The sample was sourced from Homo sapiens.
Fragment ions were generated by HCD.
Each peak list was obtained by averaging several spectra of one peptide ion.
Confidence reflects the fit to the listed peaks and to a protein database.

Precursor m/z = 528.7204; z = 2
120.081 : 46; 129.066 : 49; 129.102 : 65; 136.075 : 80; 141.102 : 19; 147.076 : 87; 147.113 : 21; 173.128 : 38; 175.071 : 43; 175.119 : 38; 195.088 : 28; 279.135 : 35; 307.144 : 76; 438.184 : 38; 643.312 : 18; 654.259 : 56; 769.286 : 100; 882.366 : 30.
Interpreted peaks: 147.113 is y1 +K; 307.144 is y2 +C[Carbamidomethyl]; 438.184 is y3 +M; 654.259 is y5 +SE; 769.286 is y6 +D; 882.366 is y7 +L; 175.071 is b2 +SS; 129.102 is y1-H2O; 147.076 is a2
Ranking:
1) SSLDSEMC[Carbamidomethyl]K, near certain
PTMs: carbamidomethylation on C8
Chemical formula: C40H69N11O18S2
Intensity explained: 60%
From protein: Serine protease inhibitor Kazal-type 5 (SPINK5, Q9NQ38)
Species: Homo sapiens